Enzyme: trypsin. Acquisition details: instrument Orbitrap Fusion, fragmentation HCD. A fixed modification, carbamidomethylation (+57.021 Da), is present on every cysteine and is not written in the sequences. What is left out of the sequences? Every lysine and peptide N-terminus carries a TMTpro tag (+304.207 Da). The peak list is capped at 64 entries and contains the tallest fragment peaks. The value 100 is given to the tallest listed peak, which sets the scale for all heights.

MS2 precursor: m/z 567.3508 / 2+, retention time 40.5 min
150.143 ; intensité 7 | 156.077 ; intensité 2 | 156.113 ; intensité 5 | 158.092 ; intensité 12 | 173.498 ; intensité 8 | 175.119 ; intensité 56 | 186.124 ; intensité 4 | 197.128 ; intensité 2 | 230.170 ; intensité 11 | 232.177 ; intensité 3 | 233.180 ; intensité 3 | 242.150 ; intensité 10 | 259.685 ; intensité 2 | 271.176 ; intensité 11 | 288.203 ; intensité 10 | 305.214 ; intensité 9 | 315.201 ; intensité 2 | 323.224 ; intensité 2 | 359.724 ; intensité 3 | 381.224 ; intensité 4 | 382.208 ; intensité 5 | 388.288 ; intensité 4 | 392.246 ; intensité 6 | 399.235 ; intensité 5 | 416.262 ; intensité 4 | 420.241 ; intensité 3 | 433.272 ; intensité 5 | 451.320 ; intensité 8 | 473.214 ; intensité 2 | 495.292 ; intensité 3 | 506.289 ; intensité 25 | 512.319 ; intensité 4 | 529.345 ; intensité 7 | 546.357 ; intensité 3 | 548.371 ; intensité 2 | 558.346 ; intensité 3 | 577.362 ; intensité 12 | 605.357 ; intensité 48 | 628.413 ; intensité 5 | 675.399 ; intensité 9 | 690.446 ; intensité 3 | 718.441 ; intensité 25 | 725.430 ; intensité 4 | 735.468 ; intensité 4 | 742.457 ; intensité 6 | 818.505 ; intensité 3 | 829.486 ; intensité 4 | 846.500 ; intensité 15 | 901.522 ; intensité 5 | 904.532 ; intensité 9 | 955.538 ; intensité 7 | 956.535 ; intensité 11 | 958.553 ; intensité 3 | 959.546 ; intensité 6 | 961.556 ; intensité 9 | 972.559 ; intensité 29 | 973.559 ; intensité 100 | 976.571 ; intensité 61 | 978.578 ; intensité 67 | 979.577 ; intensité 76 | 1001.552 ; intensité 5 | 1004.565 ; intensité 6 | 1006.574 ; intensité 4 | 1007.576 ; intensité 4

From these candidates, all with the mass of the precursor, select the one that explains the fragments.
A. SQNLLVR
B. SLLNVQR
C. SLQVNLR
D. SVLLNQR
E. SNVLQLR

(E)
Matching b and y ions: 3 for A, 3 for B, 5 for C, 3 for D and 11 for E.

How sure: almost certain, 99%
Fragment assignments: 175.12 is y1, 605.36 is b3, 506.29 is b2, 718.44 is b4, 846.50 is b5, 577.36 is a3, 158.09 is y1-NH3, 271.18 is y2-NH3, 288.20 is y2, 305.21 is tag ion, 529.35 is y4, 392.25 is b1, 742.46 is y6, 399.24 is y3-NH3, 628.41 is y5, 416.26 is y3, 512.32 is y4-NH3, 725.43 is y6-NH3, 818.51 is a5, 558.35 is prec-H2O++, 690.45 is a4